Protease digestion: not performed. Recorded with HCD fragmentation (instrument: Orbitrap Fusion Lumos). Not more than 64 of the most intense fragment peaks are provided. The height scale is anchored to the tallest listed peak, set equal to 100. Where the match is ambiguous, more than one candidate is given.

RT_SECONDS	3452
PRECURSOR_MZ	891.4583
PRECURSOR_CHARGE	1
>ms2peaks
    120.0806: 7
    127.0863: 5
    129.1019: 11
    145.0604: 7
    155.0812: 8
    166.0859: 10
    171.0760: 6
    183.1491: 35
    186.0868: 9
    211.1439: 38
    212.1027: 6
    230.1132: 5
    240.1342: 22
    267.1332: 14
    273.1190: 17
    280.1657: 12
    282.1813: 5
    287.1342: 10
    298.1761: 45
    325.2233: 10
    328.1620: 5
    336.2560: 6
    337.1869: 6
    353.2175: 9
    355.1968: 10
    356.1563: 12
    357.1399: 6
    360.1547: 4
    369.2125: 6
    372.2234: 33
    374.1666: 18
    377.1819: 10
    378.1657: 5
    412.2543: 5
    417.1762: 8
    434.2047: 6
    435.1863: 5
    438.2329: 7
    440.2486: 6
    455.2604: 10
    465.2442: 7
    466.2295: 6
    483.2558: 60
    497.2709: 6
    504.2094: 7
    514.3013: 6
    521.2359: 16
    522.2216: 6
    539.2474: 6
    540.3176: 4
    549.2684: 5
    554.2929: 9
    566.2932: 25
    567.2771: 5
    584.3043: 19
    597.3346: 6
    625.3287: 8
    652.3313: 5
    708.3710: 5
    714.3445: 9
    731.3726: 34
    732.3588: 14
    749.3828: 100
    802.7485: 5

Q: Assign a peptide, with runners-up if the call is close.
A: AAPLSGQTF, probability 99%

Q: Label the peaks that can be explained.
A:
120.0806 immonium F
166.0859 y1
240.1342 b3
267.1332 y2
273.1190 internal SGQ
280.1657 internal PLS-H2O
282.1813 internal APL
287.1342 internal GQT
298.1761 internal PLS
325.2233 a4
353.2175 b4
355.1968 internal PLSG
369.2125 internal APLS
374.1666 internal SGQT
377.1819 y3-H2O
412.2543 a5
434.2047 y4-H2O
435.1863 y4-NH3
440.2486 b5
483.2558 internal PLSGQ
497.2709 b6
521.2359 y5-H2O
522.2216 y5-NH3
539.2474 y5
584.3043 internal PLSGQT
597.3346 a7
625.3287 b7
652.3313 y6
708.3710 b8-H2O
731.3726 y7-H2O
732.3588 y7-NH3
749.3828 y7

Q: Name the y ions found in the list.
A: y1, y2, y5, y6 and y7.

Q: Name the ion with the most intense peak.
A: The peak at m/z 749.3828 comes from y7, that is, the last 7 residues (PLSGQTF), charge 1+.

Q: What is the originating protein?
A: Transcription factor Sp1 (SP1, P08047), residues 417 to 425.